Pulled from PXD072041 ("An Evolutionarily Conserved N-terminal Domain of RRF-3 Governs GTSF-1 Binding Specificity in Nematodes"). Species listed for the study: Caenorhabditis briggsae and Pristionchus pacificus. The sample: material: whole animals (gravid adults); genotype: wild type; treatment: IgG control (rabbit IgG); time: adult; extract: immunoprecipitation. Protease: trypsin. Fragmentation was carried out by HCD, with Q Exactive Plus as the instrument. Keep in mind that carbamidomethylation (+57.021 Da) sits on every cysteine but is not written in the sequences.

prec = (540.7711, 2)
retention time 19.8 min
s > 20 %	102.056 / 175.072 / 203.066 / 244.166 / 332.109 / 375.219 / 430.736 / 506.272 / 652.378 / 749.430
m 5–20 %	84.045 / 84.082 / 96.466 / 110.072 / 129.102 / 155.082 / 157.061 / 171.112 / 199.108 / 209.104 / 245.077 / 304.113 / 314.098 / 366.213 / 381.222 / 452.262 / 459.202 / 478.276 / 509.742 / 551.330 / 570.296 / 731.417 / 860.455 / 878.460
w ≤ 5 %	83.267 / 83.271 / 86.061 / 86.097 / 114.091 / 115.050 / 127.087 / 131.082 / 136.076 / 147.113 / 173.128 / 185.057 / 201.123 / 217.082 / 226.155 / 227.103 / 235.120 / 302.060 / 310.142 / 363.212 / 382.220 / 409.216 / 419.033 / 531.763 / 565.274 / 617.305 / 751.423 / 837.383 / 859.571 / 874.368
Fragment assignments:
* 84.05 = immonium E-H2O
* 84.08 = immonium K-NH3
* 102.06 = immonium E
* 110.07 = immonium H
* 129.10 = y1-H2O
* 147.11 = y1
* 171.11 = int VA
* 173.13 = int TV-CO
* 175.07 = a2
* 185.06 = b2-H2O
* 199.11 = int PT
* 201.12 = int TV
* 203.07 = b2
* 209.10 = int AH
* 217.08 = int DE-CO
* 226.16 = y2-H2O
* 227.10 = int EP
* 235.12 = int HP
* 244.17 = y2
* 245.08 = int DE
* 304.11 = a3
* 314.10 = b3-H2O
* 332.11 = b3
* 363.21 = y3-H2O
* 366.21 = y7-H2O(2+)
* 375.22 = y7(2+)
* 381.22 = y3
* 430.74 = y8-H2O(2+)
* 452.26 = y4
* 506.27 = int PTVAH
* 531.76 = precursor-H2O(2+)
* 551.33 = y5
* 652.38 = y6
* 731.42 = y7-H2O
* 749.43 = y7
* 860.46 = y8-H2O
Top candidate: SDEPTVAHPK
Assignment confidence: near certain, 99%
Precursor mass error: +2.7 ppm
Share of listed intensity explained: 84%
Cleavages seen: 8 of 9
Precursor neutral mass: 1079.528 Da